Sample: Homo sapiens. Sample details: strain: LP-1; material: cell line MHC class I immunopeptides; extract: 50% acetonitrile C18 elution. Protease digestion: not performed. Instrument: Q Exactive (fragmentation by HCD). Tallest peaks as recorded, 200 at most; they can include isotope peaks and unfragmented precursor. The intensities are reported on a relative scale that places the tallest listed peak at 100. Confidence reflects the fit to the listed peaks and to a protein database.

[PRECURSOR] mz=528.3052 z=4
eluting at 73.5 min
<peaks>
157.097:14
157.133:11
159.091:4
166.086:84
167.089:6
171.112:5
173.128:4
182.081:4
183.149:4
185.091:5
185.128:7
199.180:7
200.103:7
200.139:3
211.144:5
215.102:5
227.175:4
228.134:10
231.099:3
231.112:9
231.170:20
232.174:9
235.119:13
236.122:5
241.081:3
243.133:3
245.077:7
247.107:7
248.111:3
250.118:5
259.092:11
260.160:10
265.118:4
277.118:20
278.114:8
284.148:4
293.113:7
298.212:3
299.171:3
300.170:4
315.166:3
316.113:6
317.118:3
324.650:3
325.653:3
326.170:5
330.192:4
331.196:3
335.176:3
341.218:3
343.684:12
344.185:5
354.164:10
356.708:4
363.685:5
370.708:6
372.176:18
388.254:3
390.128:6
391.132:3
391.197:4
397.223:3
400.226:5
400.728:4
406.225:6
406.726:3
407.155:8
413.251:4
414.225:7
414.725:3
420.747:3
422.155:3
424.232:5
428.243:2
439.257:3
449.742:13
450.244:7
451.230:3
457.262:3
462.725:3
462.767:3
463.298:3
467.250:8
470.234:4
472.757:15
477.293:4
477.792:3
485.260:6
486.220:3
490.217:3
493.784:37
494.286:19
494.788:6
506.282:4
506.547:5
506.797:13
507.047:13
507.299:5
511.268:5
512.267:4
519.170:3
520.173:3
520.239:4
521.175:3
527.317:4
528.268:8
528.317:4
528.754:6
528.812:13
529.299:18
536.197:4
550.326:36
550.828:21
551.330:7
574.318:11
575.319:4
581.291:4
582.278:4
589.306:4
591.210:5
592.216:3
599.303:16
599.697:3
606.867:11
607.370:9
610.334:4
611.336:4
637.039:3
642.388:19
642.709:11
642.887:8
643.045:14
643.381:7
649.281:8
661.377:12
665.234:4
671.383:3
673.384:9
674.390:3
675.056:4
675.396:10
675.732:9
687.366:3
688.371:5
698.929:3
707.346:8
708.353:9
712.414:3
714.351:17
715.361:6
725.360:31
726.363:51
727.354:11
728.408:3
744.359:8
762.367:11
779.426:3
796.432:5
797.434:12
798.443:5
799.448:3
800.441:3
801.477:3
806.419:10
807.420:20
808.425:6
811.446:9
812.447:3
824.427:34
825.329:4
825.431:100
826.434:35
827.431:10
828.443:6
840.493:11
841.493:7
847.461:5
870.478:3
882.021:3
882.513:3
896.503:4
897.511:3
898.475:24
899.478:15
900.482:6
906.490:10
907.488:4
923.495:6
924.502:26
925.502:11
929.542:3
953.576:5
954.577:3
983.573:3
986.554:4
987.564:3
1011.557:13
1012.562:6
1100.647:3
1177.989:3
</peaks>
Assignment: SPERPFLAILGGAKVADKIQ
Confidence: 99%
Mods: none; Elemental formula: C96H160N26O27; Calculated mass: 2109.1946 Da; Intensity explained: 27%; Cleavages seen: 16 of 19; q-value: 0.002; Protein's organism: Homo sapiens; Precursor neutral mass: 2109.192 Da
Fragment ions:
260.160  y2
388.254  y3
574.318  y5
673.384  y6
801.477  y7
929.542  y9
986.554  y10
493.784  y10++
550.326  y11++
606.867  y12++
642.388  y13++
698.929  y14++
599.697  y17+++
642.709  y18+++
675.056  y19+++
506.547  y19++++
185.091  b2
470.234  b4
284.148  b5++
714.351  b6
414.225  b7++
898.475  b8
449.742  b8++
1011.557  b9
506.282  b9++
243.133  y2-NH3
157.097  a2
870.478  a8
228.134  internal LGG
298.212  internal LAI
299.171  internal LGGA
315.166  internal ADK
341.218  internal ILGG
414.725  b7++ M+1
450.244  b8++ M+1
494.286  y10++ M+1
494.788  y10++ M+2
550.828  y11++ M+1
551.330  y11++ M+2
575.319  y5 M+1
607.370  y12++ M+1
642.887  y13++ M+1
643.045  y18+++ M+1
643.381  y18+++ M+2
674.390  y6 M+1
715.361  b6 M+1
899.478  b8 M+1
900.482  b8 M+2
987.564  y10 M+1
1012.562  b9 M+1